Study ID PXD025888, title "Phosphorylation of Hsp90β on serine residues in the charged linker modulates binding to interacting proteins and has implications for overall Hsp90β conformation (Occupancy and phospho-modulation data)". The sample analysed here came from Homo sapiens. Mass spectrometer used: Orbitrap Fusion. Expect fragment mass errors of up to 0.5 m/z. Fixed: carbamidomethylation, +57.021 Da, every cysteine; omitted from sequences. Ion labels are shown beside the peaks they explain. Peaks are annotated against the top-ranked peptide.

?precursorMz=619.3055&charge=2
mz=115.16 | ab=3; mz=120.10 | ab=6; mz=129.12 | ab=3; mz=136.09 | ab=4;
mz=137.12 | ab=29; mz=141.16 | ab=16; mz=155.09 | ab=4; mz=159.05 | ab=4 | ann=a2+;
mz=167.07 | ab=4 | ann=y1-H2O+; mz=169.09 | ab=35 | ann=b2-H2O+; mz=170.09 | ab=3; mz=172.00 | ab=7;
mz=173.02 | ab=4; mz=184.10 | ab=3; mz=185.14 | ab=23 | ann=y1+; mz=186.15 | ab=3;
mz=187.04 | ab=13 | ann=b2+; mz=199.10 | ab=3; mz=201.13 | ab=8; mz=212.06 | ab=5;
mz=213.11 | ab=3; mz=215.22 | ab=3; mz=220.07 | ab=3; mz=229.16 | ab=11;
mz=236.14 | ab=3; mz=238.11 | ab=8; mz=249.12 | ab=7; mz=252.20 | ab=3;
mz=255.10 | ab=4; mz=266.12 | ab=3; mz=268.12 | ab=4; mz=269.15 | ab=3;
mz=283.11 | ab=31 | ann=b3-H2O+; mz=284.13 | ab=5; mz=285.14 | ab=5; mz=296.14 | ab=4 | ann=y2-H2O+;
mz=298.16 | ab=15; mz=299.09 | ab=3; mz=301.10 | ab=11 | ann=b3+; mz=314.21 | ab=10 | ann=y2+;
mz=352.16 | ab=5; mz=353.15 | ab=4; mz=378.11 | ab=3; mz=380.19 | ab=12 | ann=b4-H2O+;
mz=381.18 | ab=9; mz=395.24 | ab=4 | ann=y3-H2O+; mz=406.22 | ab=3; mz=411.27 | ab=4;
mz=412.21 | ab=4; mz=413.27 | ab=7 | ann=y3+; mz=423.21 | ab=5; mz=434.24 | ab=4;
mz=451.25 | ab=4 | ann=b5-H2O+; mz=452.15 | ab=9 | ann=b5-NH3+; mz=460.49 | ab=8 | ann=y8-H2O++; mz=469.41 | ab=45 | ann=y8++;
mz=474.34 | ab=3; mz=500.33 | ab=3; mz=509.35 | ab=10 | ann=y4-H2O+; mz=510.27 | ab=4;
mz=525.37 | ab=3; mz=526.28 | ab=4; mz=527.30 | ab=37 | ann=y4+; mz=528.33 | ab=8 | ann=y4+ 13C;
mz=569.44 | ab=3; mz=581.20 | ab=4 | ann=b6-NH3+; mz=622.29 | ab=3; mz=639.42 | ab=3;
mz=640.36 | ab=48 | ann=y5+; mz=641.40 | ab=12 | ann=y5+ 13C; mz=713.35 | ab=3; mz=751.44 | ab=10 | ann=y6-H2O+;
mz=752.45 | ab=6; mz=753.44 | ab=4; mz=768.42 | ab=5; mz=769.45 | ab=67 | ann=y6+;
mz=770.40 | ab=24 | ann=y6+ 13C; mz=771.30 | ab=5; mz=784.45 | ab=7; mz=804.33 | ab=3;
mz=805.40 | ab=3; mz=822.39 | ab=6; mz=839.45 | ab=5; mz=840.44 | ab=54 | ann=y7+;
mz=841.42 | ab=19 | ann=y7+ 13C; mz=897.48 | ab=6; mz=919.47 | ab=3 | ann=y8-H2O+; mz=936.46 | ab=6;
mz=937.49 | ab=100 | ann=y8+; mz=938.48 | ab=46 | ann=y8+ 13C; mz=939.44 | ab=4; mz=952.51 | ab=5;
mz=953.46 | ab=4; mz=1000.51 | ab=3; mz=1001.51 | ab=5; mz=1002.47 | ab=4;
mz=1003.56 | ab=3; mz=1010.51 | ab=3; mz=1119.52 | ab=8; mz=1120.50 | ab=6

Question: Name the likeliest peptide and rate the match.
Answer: EGNPAEINVER(+10)
Assignment confidence: 99%

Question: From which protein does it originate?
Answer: Serrate RNA effector molecule homolog (SRRT, Q9BXP5), residues 591 to 601.

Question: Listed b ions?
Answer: b2 and b3.

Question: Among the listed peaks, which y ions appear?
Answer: y1, y2, y3, y4, y5, y6, y7 and y8.

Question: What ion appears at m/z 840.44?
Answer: The signal at m/z 840.44 corresponds to y7+, namely the last 7 residues (AEINVER), charge 1+.